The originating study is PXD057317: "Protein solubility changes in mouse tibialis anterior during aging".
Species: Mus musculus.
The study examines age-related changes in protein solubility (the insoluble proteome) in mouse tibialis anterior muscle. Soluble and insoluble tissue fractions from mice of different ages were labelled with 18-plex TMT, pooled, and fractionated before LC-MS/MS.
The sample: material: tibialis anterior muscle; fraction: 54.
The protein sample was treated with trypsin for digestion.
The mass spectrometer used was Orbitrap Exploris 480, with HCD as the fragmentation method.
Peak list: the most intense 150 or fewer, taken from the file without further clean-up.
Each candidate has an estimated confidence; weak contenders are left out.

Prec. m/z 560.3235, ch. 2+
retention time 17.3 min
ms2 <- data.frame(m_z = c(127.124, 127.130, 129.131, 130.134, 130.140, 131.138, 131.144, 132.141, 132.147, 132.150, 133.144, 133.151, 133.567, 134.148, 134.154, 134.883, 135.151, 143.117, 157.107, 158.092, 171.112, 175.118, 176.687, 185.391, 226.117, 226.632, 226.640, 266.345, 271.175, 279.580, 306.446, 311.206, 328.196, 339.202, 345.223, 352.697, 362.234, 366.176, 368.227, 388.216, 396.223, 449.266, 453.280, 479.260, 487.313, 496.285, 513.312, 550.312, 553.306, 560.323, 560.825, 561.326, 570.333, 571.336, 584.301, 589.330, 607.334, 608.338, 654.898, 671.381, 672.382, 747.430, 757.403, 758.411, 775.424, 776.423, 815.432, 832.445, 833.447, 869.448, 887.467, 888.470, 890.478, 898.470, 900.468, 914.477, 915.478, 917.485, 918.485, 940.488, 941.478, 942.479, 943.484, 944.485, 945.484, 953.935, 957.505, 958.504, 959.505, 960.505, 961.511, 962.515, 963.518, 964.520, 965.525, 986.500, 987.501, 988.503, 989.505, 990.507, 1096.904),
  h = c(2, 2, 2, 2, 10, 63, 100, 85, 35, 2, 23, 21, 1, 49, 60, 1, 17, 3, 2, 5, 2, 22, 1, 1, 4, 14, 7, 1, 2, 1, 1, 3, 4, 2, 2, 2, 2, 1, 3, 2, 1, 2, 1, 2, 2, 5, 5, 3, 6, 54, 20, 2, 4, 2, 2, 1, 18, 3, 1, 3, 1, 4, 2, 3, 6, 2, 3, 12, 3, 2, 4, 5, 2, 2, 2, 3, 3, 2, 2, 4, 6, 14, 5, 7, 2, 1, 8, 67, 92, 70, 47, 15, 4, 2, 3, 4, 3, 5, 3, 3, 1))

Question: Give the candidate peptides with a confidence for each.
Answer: [+304.2071]-GSTGPAGIR, 99%

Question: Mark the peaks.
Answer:
- 127.124: reporter ion
- 127.130: reporter ion
- 129.131: reporter ion
- 130.134: reporter ion
- 130.140: reporter ion
- 131.138: reporter ion
- 131.144: reporter ion
- 132.141: reporter ion
- 132.147: reporter ion
- 132.150: reporter ion
- 133.144: reporter ion
- 133.151: reporter ion
- 134.148: reporter ion
- 134.154: reporter ion
- 135.151: reporter ion
- 157.107: y1-H2O
- 158.092: y1-NH3
- 175.118: y1
- 226.117: int(GPA)
- 271.175: y2-NH3
- 328.196: y3-NH3
- 339.202: int(PAGI)
- 345.223: y3
- 362.234: b1
- 449.266: b2
- 496.285: y5-NH3
- 513.312: y5
- 550.312: b3
- 553.306: y6-NH3
- 560.323: parent^2
- 560.825: parent^2 iso1
- 561.326: parent^2 iso2
- 570.333: y6
- 571.336: y6 iso1
- 607.334: b4
- 608.338: b4 iso1
- 671.381: y7
- 672.382: y7 iso1
- 747.430: a6
- 758.411: y8
- 775.424: b6
- 776.423: b6 iso1
- 832.445: b7
- 833.447: b7 iso1

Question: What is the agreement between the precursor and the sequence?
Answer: The deviation from the calculated m/z of 560.3257 is -3.9 ppm.

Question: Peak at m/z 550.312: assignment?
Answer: The ion b3 gives the peak at m/z 550.312; it corresponds to the first 3 residues (GST), charge 1+.